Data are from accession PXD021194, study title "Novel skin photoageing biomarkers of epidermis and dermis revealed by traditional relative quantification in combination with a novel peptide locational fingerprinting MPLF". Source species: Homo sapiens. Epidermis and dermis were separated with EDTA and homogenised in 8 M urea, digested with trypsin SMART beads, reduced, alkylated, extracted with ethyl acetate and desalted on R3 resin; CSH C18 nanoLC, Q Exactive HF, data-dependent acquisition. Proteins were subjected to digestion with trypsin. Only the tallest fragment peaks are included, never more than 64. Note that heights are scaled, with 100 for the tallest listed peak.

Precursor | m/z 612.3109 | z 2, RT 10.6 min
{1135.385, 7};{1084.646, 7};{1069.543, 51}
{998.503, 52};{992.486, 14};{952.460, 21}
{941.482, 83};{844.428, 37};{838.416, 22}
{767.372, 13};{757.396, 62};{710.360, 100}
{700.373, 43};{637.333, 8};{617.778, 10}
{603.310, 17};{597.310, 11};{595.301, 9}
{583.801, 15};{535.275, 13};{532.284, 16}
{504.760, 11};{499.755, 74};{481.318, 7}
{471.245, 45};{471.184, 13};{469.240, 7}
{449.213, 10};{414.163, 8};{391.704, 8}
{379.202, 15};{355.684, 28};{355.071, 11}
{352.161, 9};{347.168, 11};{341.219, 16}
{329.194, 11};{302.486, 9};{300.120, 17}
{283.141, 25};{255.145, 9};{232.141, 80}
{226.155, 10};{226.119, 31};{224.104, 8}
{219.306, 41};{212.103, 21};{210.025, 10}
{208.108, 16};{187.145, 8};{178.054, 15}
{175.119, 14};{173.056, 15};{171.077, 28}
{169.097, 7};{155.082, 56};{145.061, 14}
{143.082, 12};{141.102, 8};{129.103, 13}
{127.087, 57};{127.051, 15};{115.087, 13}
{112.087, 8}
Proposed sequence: GPAGPSGPAGKDGR
How sure: 0.99
Close rivals: nothing close
Modifications: none; Elemental formula: C50H82N18O18; Monoisotopic mass: 1222.6054 Da; Mass error: +1.5 ppm; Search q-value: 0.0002; Source protein: Collagen alpha-2(I) chain (COL1A2, P08123); Position in protein: 1054-1067; Stretches of unproven order: P8-A9, G10-K11
Assigned peaks: 175.119 [y1], 232.141 [y2], 347.168 [y3], 532.284 [y5], 700.373 [y7], 757.396 [y8], 379.202 [y8++], 844.428 [y9], 941.482 [y10], 471.245 [y10++], 998.503 [y11], 499.755 [y11++], 1069.543 [y12], 535.275 [y12++], 583.801 [y13++], 155.082 [b2], 226.119 [b3], 283.141 [b4], 992.486 [b12], 208.108 [b3-H2O], 449.213 [b6-H2O], 127.087 [a2], 255.145 [a4], 127.051 [int SG-H2O], 141.102 [int PA-CO], 145.061 [int SG], 169.097 [int PA], 173.056 [int DG], 469.240 [int PAGKD], 112.087 [imm R-NH3]